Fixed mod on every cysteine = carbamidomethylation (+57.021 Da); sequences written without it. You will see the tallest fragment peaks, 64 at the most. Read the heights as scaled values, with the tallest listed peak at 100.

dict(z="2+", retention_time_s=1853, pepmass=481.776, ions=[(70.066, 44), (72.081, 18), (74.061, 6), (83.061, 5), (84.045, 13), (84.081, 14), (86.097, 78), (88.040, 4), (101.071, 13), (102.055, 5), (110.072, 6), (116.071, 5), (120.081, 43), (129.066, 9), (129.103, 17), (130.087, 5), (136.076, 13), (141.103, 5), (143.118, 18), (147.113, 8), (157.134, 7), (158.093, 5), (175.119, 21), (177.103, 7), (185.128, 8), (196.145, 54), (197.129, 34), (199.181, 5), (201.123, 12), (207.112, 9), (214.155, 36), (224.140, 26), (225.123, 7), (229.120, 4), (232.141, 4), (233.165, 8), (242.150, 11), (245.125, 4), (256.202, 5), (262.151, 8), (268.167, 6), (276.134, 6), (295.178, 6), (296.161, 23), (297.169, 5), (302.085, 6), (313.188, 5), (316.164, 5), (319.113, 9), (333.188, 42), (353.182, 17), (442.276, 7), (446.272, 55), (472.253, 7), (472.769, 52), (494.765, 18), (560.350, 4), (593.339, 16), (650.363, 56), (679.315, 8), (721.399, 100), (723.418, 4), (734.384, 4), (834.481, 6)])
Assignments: 175.119: y1 +R | 262.151: y2 +S | 333.188: y3 +A | 446.272: y4 +I | 593.339: y5 +F | 650.363: y6 +G | 721.399: y7 +A | 834.481: y8 +L | 242.150: b2 +QL | 313.188: b3 +A | 158.093: y1-NH3 | 245.125: y2-NH3 | 316.164: y3-NH3 | 224.140: b2-H2O | 225.123: b2-NH3 | 295.178: b3-H2O | 296.161: b3-NH3 | 353.182: b4-NH3 | 101.071: a1 | 214.155: a2 | 472.769: p-H2O 2+ | 129.066: int AG | 157.134: int LA-CO | 185.128: int LA | 276.134: int AGF | 84.045: Imm-Q-NH3 | 86.097: Imm-L/I | 120.081: Imm-F
Sequences that fit: {"QLAGFIASR": "99%"}
Modified residues: none
Matched intensity: 64%
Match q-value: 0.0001
Organism: Toxoplasma gondii
Order taken from the database: none

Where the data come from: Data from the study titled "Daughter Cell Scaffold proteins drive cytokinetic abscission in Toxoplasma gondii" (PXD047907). Sample: Toxoplasma gondii GT1. The sample: material: tachyzoites. Enzymatic digestion was performed using trypsin. The instrument used was Q Exactive.